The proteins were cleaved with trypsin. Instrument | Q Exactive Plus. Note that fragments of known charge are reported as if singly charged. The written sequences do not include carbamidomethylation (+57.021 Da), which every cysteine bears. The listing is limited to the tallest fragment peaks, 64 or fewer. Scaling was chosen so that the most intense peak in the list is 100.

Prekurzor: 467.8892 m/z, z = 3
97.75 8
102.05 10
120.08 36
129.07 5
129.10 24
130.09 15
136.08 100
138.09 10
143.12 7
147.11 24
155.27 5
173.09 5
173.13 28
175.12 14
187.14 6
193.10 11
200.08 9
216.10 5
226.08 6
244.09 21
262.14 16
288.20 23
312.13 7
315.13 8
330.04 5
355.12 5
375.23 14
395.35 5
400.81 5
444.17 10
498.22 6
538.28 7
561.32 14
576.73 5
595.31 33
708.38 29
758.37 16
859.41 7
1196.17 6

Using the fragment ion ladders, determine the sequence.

Precursor: m/z 467.8892; charge: 3+; neutral mass: 1400.646 Da.

y ladder as read from the C-terminus, with water plus a proton (19.018) as the base:
y1 147.11: +128.09 = K
y2 262.14: +115.03 = D
y3 375.23: +113.09 = L/I
y4 538.28: +163.05 = Y
y5 595.31: +57.03 = G
y6 758.37: +163.06 = Y
y7 859.41: +101.04 = T
Taking the last y ion from MH+ leaves 542.24 = an unassigned stretch

Beginning at a proton (1.007), read the b ions from the N-terminus:
b ion 315.13: +314.12 = a gap that could be Q + W
b ion 444.17: +129.04 = E

b 444.17 plus y 859.41 differs from the neutral mass plus two protons by 99.08 = V

So far the sequence reads [314.12]EVTYGYLDK, with masses in place of the unread parts. Mass does not tell L from I, so L stands for either.

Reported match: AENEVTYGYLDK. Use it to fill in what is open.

AEN weighs 314.123, for the gap of 314.12.
Its calculated mass is 1400.646 Da, and the precursor gives 1400.646.

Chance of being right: 99%
Annotation: 102.05 [immonium E], 129.10 [y1-H2O+], 130.09 [y1-NH3+], 136.08 [immonium Y], 147.11 [y1+], 173.09 [a2+], 216.10 [int. EN-CO], 226.08 [int. EN-H2O], 244.09 [int. EN], 262.14 [y2+], 315.13 [b3+], 375.23 [y3+], 444.17 [b4+], 538.28 [y4+], 595.31 [y5+], 758.37 [y6+], 859.41 [y7+]